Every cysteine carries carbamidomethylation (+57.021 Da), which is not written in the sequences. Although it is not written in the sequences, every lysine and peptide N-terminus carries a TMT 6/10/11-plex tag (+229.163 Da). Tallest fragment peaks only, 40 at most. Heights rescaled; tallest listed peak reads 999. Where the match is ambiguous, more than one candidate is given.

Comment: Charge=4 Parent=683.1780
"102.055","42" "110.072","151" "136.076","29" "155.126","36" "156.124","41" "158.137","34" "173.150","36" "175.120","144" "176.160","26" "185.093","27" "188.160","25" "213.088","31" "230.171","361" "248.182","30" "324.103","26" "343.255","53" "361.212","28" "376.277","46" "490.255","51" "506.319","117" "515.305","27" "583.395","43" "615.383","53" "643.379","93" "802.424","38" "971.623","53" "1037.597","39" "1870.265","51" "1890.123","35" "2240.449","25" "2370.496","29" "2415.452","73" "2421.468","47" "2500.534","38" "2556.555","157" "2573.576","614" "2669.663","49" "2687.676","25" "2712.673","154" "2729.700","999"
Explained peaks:
immonium E 102.055
y1 175.120
tag ion 230.171
b1 361.212
b2 490.255
y6 971.623
y10 1870.265
y13 2240.449
prec 2729.700
Rank 1: MEIQEAIKKPLTQKR 90%
Molecular formula: C111[13C]16H221N27[15N]4O31S; Calculated mass: 2728.6809 Da; Error: +0.7 ppm; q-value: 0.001; Taxon: Homo sapiens

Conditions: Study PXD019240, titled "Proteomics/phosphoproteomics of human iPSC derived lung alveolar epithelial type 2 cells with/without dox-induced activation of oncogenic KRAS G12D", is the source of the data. The sample was obtained from Homo sapiens. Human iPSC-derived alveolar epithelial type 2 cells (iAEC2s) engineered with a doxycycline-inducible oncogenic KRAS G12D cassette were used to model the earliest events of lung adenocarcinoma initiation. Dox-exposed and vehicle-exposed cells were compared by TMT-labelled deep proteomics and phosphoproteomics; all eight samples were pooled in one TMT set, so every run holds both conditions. Sample conditions: strain: iPSC line with NKX2-1 GFP and SFTPC tdTomato reporters; material: iPSC-derived alveolar epithelial type 2 cells; genotype: doxycycline-inducible KRAS G12D in AAVS1; extract: whole proteome; tmt mix: doxycycline vs vehicle. Proteins were proteolysed with trypsin. Spectrometer: Q Exactive HF-X. Note that fragments of known charge are reported as if singly charged.